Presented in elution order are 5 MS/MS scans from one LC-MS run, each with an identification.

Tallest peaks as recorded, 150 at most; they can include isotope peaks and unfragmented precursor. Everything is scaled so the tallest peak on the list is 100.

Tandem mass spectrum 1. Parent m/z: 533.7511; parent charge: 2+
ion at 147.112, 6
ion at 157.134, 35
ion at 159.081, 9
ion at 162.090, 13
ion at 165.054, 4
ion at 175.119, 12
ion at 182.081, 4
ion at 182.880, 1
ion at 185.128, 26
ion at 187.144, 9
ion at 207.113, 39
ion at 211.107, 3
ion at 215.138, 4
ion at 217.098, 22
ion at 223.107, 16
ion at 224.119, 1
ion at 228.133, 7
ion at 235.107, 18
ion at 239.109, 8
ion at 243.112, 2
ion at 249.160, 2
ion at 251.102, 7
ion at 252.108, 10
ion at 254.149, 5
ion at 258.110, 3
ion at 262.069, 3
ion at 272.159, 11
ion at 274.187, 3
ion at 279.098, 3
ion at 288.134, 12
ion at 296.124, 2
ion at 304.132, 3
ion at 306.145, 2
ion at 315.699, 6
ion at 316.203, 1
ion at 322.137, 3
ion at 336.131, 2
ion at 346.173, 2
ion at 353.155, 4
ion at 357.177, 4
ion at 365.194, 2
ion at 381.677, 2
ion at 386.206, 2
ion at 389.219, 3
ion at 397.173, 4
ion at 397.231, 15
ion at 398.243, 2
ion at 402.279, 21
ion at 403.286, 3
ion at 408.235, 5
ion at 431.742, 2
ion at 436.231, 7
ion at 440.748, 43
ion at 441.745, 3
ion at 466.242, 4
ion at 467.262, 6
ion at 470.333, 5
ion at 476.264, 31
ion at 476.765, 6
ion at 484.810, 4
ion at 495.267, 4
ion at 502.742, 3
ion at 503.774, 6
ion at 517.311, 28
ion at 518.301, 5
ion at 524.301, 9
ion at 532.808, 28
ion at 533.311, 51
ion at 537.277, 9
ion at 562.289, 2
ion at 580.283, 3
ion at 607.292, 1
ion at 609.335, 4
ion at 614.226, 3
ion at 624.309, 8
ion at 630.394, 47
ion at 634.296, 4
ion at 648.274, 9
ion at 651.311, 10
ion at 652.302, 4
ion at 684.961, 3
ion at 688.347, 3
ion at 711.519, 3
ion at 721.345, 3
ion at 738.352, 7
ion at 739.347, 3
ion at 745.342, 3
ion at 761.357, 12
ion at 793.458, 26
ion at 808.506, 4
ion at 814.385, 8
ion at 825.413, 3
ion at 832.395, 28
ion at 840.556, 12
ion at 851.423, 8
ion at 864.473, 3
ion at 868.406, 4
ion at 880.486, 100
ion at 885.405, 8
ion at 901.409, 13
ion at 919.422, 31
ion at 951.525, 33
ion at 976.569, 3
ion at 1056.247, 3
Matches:
  FSALNHTNY (very strong, 99%)
Peak assignments: {"182.081": "y1", "207.113": "a2", "217.098": "b2-H2O", "235.107": "b2", "254.149": "int(SAL-H2O)", "272.159": "int(SAL)", "279.098": "y2-NH3", "288.134": "b3-H2O", "296.124": "y2", "306.145": "b3", "353.155": "int(NHT)", "365.194": "int(LNH)", "397.173": "y3", "436.231": "int(ALNH)", "466.242": "int(LNHT)", "648.274": "y5", "761.357": "y6", "814.385": "y7-H2O", "832.395": "y7", "901.409": "y8-H2O", "919.422": "y8"}

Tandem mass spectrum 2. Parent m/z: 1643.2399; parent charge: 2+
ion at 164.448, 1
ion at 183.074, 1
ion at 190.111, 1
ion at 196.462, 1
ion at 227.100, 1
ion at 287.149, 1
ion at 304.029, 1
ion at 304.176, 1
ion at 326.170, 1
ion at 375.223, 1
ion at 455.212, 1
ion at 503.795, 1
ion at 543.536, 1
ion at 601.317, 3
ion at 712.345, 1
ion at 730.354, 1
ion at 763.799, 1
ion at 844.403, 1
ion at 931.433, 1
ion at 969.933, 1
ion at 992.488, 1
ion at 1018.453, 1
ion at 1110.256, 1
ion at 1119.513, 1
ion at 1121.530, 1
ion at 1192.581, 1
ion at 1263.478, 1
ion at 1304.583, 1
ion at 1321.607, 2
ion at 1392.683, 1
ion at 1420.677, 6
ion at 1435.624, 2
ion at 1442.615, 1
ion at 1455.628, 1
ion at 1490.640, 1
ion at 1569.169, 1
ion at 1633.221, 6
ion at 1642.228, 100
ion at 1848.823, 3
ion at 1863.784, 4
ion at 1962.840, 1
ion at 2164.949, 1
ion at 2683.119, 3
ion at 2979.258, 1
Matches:
  FRPPPPQGDEAEVPESDMGQTSSNEPEVEK picked at isotope +2 (very strong, 99%)
Peak assignments: {"227.100": "int(PE)", "287.149": "b2-NH3", "304.176": "b2", "326.170": "int(EVP)", "375.223": "y3", "455.212": "int(EVPE)", "601.317": "y5", "712.345": "y6-H2O", "730.354": "y6", "844.403": "y7", "931.433": "y8", "992.488": "b9", "1018.453": "y9", "1119.513": "y10", "1121.530": "b10", "1192.581": "b11", "1304.583": "y12", "1321.607": "b12", "1392.683": "a13", "1420.677": "b13", "1435.624": "y13", "1490.640": "y28++", "1569.169": "b29++", "1633.221": "precursor-H2O++", "1642.228": "precursor++", "1848.823": "b17", "1863.784": "y17", "1962.840": "y18", "2164.949": "b20", "2683.119": "b25"}

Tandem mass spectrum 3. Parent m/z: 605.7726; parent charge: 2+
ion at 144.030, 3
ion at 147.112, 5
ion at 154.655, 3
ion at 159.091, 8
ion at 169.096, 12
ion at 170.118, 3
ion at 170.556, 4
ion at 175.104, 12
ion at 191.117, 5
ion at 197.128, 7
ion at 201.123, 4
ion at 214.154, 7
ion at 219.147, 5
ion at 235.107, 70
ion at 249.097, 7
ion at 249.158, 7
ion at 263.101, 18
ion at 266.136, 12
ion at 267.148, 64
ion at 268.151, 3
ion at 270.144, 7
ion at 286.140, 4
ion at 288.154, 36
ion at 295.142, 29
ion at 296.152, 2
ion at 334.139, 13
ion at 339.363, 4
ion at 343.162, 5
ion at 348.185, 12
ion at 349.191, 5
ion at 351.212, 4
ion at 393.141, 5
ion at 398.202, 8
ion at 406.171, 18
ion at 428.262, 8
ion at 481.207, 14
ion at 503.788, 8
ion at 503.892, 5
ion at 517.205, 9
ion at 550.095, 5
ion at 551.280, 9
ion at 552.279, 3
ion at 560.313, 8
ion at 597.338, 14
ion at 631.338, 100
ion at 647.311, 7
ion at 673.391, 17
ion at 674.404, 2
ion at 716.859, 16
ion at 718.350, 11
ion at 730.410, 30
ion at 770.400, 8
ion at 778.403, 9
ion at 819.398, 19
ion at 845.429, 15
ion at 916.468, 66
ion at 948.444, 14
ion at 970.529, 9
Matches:
  DFETAIQHYS (strong, 85%)
  something unlisted (very weak, 15%)
Peak assignments: {"235.107": "a2", "263.101": "b2", "406.171": "y3", "517.205": "y4-NH3", "647.311": "y5", "718.350": "y6", "819.398": "y7", "948.444": "y8"}

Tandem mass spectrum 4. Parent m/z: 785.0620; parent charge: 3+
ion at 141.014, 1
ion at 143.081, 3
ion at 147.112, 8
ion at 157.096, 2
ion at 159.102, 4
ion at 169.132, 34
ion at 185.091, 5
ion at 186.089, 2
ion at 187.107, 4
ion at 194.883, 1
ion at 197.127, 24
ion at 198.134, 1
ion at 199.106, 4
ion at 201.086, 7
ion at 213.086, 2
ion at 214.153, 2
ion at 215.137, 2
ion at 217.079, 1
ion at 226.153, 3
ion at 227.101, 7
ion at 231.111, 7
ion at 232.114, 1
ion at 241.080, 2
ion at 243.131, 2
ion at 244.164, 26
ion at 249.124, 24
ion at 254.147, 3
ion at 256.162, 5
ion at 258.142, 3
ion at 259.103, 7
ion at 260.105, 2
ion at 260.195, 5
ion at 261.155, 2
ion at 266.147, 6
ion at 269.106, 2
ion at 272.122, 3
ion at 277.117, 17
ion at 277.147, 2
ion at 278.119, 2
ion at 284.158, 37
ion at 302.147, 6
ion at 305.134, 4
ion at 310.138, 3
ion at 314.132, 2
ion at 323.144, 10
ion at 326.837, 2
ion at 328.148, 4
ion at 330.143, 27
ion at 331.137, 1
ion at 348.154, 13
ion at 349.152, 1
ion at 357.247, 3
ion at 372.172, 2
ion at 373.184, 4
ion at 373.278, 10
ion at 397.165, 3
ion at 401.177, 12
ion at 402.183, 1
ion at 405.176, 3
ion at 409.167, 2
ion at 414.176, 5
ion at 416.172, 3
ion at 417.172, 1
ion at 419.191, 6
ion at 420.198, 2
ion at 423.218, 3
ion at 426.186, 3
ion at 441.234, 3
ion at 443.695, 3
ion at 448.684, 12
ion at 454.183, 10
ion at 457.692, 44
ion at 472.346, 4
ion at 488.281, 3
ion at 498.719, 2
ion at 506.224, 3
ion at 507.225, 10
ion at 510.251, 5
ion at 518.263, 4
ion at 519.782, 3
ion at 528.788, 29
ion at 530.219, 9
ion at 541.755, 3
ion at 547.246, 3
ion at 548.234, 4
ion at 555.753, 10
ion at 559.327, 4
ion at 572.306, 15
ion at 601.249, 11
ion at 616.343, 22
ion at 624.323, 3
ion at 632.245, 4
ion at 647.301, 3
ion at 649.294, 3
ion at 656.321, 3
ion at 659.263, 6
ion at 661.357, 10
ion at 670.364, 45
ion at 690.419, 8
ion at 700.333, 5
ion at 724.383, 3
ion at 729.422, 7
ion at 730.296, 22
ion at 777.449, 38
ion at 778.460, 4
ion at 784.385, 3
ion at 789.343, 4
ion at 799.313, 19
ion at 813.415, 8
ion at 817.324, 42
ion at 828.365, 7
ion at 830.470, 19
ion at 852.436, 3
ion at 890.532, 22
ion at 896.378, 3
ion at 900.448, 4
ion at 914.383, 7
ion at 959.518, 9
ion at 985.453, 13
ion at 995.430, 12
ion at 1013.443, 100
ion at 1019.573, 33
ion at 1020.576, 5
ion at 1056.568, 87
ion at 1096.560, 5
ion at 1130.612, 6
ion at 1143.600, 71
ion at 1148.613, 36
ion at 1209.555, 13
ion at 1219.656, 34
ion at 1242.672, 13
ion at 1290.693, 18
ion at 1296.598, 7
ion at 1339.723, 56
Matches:
  GQHMFESPVPVSPETIGAMLPK picked at isotope +1 (very strong, 99%)
Peak assignments: {"147.112": "y1", "157.096": "int(SP-CO)", "169.132": "int(PV-CO)", "185.091": "int(SP)", "186.089": "b2", "187.107": "int(VS)", "197.127": "int(PV)", "199.106": "int(PE-CO)", "215.137": "int(TI)", "217.079": "int(ES)", "226.153": "y2-H2O", "227.101": "int(PE)", "244.164": "y2", "249.124": "int(FE-CO)", "260.105": "int(GAM)", "266.147": "int(SPV-H2O)", "269.106": "int(HM)", "277.117": "int(FE)", "278.119": "int(FE) isotope", "284.158": "int(SPV)", "305.134": "b3-H2O", "310.138": "int(PET-H2O)", "314.132": "int(ESP)", "323.144": "b3", "328.148": "int(PET)", "357.247": "y3", "397.165": "int(QHM)", "409.167": "b7++", "416.172": "int(HMF)", "417.172": "int(HMF) isotope", "426.186": "a4", "441.234": "int(PETI)", "448.684": "b8-H2O++", "454.183": "b4", "457.692": "b8++", "488.281": "y4", "498.719": "b9-NH3++", "507.225": "b9++", "510.251": "int(PVSPE)", "519.782": "y10-H2O++", "528.788": "y10++", "547.246": "b10-NH3++", "555.753": "b10++", "559.327": "y5", "572.306": "y11++", "601.249": "b5", "616.343": "y6", "661.357": "y13-H2O++", "670.364": "y13++", "729.422": "y7", "730.296": "b6", "799.313": "b7-H2O", "817.324": "b7", "830.470": "y8", "914.383": "b8", "959.518": "y9", "985.453": "a9", "995.430": "b9-H2O", "1013.443": "b9", "1056.568": "y10", "1143.600": "y11", "1209.555": "b11", "1242.672": "y12", "1296.598": "b12", "1339.723": "y13"}

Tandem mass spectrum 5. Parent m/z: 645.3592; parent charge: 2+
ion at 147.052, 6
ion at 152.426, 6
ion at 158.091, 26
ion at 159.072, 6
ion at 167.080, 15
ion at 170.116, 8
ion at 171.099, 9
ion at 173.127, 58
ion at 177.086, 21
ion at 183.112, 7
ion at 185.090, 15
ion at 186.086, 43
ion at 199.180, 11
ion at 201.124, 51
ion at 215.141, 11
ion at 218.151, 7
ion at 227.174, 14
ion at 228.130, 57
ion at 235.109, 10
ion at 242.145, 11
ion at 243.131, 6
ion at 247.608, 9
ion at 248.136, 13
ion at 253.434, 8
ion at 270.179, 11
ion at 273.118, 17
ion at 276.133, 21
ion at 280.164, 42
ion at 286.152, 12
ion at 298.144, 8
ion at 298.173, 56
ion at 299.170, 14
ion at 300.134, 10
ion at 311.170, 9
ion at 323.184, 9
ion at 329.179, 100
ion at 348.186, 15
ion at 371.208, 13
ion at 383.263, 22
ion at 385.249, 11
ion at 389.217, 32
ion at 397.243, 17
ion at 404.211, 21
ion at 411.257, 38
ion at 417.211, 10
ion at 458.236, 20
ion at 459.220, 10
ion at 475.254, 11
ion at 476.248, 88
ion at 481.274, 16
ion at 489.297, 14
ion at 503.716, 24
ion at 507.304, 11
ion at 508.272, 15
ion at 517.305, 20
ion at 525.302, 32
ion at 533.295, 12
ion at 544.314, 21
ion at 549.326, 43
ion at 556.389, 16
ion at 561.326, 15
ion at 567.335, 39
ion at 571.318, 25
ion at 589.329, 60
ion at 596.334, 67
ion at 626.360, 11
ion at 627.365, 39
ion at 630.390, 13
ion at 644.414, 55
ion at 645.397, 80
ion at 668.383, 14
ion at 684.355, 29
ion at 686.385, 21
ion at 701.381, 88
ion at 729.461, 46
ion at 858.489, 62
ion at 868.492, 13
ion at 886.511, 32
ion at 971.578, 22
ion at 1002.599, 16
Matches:
  SLQFLPSIINAS (very strong, 99%)
Peak assignments: {"173.127": "a2", "177.086": "y2", "183.112": "b2-H2O", "201.124": "b2", "273.118": "y3-H2O", "280.164": "int(LPS-H2O)", "298.173": "int(LPS)", "299.170": "int(INA)", "311.170": "b3-H2O", "329.179": "b3", "389.217": "int(LQF)", "404.211": "y4", "411.257": "int(LPSI)", "458.236": "b4-H2O", "459.220": "b4-NH3", "476.248": "b4", "517.305": "y5", "525.302": "int(PSIIN)", "571.318": "b5-H2O", "589.329": "b5", "596.334": "int(PSIINA)", "668.383": "b6-H2O", "684.355": "y7-NH3", "686.385": "b6", "701.381": "y7", "868.492": "b8-H2O", "886.511": "b8"}

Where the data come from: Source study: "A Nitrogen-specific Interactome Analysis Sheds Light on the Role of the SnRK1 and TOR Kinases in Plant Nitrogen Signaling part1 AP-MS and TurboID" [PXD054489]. Sample species: Arabidopsis thaliana. Proteins were subjected to digestion with trypsin. Measurements were performed with Q Exactive as the instrument.